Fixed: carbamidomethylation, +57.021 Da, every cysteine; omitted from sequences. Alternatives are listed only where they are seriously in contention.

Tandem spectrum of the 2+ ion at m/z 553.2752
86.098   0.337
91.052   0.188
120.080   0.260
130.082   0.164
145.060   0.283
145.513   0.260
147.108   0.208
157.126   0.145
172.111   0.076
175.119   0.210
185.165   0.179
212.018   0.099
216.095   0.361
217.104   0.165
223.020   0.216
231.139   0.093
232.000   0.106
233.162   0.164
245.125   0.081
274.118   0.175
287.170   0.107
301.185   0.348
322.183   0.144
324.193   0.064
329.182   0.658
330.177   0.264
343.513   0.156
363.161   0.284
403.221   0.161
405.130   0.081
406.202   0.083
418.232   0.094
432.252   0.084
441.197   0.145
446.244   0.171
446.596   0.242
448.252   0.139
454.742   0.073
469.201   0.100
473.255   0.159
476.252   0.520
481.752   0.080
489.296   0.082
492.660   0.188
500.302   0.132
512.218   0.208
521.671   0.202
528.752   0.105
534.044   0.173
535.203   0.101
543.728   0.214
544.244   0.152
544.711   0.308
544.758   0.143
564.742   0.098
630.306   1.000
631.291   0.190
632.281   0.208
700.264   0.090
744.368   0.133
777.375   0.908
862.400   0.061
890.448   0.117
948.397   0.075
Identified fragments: y4 (418.232) | y6 (630.306) | y7 (777.375) | y8 (890.448) | b2 (145.060) | b3 (216.095) | b4 (329.182) | b5 (476.252) | a4 (301.185) | a5 (448.252) | prec-17^2 (544.758) | Imm-L/I (86.098) | Imm-F (120.080)
Top candidate: SGAIFPDAAEK
Chance of being right: 90%
Could also be: none
Modifications: none
Precursor mass error: -8.4 ppm
Bonds covered: 5 of 10
Protein's organism: Haloferax mediterranei

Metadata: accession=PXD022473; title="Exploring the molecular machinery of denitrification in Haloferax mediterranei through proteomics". The biological source of the sample is Haloferax mediterranei ATCC 33500. Conditions of this sample: strain: R-4 (ATCC 33500); material: membrane fraction (detergent micelles); genotype: wild type; treatment: anaerobic with 50 mM nitrate (denitrifying); time: 6 days anaerobic incubation; medium: 20% salt water with 0.5% yeast extract; extract: Triton X-100 solubilised membrane proteins; method: reversed-phase peptide LC, positive ESI QTOF, Auto MS/MS. The proteins underwent trypsin digestion. Fragmented by CID.